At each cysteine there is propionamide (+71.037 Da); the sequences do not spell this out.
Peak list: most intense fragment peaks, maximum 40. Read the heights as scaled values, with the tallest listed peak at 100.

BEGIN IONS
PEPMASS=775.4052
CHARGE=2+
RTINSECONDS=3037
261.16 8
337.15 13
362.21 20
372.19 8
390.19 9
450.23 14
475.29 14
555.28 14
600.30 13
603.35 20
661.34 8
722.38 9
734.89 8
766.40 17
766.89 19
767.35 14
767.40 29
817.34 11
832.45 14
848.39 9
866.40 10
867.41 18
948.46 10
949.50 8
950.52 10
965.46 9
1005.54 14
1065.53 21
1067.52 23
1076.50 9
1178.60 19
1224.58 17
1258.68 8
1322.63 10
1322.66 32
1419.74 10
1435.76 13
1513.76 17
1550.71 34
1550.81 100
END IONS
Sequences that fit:
  QVGSISM(+15.99)DLQLTNK [firm, 99%]
Calculated monoisotopic mass: 1548.7818 Da; Intensity explained: 35%; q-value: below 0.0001; Neutral mass: 1548.796 Da
Fragment assignments:
ion	m/z
y2	261.16
y3	362.21
y4	475.29
y5	603.35
y9	1065.53
y10	1178.60
y12	1322.66
b4	372.19
b6-NH3	555.28
b8-NH3	817.34
precursor-H2O++	766.40
precursor-NH3++	766.89
precursor-NH3++ isotope	767.40

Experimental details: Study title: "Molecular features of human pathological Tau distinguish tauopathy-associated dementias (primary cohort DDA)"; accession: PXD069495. Biological source: Homo sapiens. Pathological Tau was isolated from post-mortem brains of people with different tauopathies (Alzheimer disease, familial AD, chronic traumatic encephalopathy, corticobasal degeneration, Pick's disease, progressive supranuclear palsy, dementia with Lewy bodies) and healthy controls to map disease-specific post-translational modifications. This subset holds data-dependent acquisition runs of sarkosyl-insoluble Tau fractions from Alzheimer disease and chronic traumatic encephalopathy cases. Digestion was done with trypsin. Source instrument: timsTOF Pro.